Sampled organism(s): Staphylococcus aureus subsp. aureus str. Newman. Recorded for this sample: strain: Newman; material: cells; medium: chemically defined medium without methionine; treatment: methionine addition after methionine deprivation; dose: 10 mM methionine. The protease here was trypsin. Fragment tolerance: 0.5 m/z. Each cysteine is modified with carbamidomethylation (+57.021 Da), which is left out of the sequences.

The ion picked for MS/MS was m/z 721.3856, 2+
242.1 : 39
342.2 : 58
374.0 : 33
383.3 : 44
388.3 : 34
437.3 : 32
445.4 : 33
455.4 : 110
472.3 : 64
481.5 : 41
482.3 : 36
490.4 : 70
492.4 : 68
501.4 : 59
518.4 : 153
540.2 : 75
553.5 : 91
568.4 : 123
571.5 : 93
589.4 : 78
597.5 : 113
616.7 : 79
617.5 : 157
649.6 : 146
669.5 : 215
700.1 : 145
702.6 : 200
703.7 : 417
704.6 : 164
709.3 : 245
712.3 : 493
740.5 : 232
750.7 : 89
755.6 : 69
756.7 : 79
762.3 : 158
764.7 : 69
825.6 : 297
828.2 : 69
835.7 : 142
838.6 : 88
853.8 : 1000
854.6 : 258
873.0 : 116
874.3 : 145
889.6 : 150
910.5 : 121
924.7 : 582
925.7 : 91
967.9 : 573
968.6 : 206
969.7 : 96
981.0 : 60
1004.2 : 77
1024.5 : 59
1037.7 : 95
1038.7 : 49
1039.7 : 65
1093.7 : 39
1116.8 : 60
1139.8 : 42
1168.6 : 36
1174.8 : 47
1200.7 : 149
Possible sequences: {"SSVESVIATLENGK(+8.01)": "near certain, 99%"}
Modifications: a heavy SILAC label on K14
Formula: C54[13C]6H104N14[15N]2O24
Calculated mass: 1440.7551 Da
Precursor error: +1.0 ppm
Explained intensity: 36%
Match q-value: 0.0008
Order not fixed by the main ion series: S1-E4, N12-K14
Assignments: {"853.8": "y8", "712.3": "precursor-H2O^2", "854.6": "y8+i", "740.5": "y7", "669.5": "y6", "702.6": "b7", "835.7": "y8-H2O", "568.4": "y5", "455.4": "y4", "571.5": "b6-H2O", "589.4": "b6", "490.4": "b5", "755.6": "b8-H2O", "1039.7": "y10", "472.3": "b5-H2O", "1116.8": "b11", "437.3": "y4-H2O"}